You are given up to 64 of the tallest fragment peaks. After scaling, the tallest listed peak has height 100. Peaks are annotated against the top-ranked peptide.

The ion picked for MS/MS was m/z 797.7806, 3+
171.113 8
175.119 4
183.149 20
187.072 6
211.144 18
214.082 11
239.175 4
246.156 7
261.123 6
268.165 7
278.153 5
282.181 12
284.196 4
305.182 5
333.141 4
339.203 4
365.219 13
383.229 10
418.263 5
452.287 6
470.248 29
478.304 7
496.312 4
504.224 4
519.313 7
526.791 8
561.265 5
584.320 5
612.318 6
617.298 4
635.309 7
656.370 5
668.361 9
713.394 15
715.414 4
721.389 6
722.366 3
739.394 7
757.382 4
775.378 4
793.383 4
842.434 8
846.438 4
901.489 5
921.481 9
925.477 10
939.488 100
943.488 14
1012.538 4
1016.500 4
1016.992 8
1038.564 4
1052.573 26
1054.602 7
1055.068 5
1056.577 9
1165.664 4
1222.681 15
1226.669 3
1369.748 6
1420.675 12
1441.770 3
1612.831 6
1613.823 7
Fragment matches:
171.113  b2
183.149  int IP-CO
187.072  int DA
211.144  int IP
268.165  int GIP
282.181  int PLA
284.196  b3
305.182  y3
383.229  int PLAT
418.263  y4
470.248  y9²⁺
496.312  int PLATI
519.313  y5
526.791  y10²⁺
656.370  y6
713.394  y7
842.434  y8
921.481  y9-H2O
939.488  y9
1052.573  y10
1165.664  y11
1222.681  y12
1226.669  b13
1369.748  y13
1612.831  y16
1613.823  y16 iso1
First choice: IGIPLATIGDAFGILPEGHTLSAK
Posterior probability: 99%
Monoisotopic mass: 2390.3209 Da; Matched intensity: 60%; Observed mass: 2390.320 Da; Order not fixed by the main ion series: I1-G2, P4-I8, G9-A11, S22-K24

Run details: Sample origin: Salmonella enterica subsp. enterica serovar Cerro. The sample: strain: Cerro 87; material: cell lysate pull-down; medium: LB; treatment: PT-modified DNA probe B12 pull-down. Enzyme used for proteolysis: trypsin. Instrument: Q Exactive.